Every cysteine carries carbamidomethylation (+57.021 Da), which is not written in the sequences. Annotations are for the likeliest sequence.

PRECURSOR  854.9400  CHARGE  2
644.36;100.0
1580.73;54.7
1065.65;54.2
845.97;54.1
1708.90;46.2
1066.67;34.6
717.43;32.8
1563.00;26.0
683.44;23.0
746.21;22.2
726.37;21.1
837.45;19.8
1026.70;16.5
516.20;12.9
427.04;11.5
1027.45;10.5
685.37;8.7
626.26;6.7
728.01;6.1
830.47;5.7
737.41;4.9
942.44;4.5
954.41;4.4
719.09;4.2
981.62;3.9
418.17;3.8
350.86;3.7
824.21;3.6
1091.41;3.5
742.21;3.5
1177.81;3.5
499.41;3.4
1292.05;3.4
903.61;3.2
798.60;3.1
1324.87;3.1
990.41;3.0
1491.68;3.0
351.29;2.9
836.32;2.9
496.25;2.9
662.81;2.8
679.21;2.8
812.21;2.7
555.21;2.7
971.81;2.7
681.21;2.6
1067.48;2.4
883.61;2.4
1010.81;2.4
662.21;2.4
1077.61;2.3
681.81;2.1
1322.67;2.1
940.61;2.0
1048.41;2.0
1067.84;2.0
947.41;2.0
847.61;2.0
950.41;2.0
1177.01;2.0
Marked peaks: 418.17 = y4, 555.21 = b5, 644.36 = y6, 683.44 = b6, 717.43 = y14-18^2, 726.37 = y14^2, 830.47 = y8, 845.97 = p-18^2, 1026.70 = y10, 1065.65 = b10, 1066.67 = b10 iso1, 1322.67 = y13, 1491.68 = b14, 1563.00 = b15, 1580.73 = y15
Shortlist: {"KEEPAKPVADPEAEAK": "very strong, 99%"}
Modifications: none | Chemical formula: C74H121N19O27 | Intensity explained: 63% | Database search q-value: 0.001 | From protein: Acetyl-CoA decarbonylase/synthase complex, subunit delta (cdhD, A0A975BGJ1) | Organism: Desulfonema magnum | Order not fixed by the main ion series: P4-A5, P7-V8, A9-D10, P11-E12, A13-E14

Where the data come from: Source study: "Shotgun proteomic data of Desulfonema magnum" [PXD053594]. The origin of the sample is Desulfonema magnum str. Montpellier. Recorded for this sample: material: cells; medium: propionate; extract: whole-cell lysate, in-solution tryptic digest (shotgun). The protein sample was treated with trypsin for digestion. Instrument of acquisition: Bruker Daltonics amaZon series. Fragment masses are of low resolution, good to about 0.5 m/z.